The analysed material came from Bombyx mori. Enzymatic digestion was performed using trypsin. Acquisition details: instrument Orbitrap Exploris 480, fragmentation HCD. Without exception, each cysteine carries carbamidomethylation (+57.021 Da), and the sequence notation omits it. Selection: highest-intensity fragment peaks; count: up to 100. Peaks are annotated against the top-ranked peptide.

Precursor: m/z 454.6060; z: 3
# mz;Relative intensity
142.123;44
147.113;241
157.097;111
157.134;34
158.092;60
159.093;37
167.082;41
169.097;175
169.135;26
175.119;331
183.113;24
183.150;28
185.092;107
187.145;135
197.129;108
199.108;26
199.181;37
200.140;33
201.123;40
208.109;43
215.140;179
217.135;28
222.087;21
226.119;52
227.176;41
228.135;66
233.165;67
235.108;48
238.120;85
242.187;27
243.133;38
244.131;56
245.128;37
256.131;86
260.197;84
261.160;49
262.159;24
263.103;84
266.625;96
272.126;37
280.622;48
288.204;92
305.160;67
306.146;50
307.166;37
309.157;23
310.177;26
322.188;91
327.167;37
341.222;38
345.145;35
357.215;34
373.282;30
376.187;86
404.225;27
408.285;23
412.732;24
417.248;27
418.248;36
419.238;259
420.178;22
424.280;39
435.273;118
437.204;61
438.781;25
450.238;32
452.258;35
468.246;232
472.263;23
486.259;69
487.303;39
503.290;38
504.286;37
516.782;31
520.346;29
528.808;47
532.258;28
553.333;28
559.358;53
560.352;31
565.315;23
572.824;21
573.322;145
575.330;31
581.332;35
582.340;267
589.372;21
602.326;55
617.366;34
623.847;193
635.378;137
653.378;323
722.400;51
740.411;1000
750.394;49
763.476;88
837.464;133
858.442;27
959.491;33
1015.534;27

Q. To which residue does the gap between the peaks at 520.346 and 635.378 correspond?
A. Difference 115.032, in line with aspartate (D) (residue mass 115.027).

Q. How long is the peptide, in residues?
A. A total of 11 residues.

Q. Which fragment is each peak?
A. 147.11 is y(1), 260.20 is y(2), 373.28 is y(3), 187.15 is y(3)++, 520.35 is y(4), 635.38 is y(5), 763.48 is y(6), 438.78 is y(7)++, 560.35 is y(9)++, 243.13 is b(2), 486.26 is b(4), 242.19 is y(2)-H2O, 617.37 is y(5)-H2O, 468.25 is b(4)-H2O, 581.33 is b(5)-H2O, 412.73 is b(7)-H2O++, 215.14 is a(2)

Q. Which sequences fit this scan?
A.
1. EIKDIKDFLIK (confidence 0.99)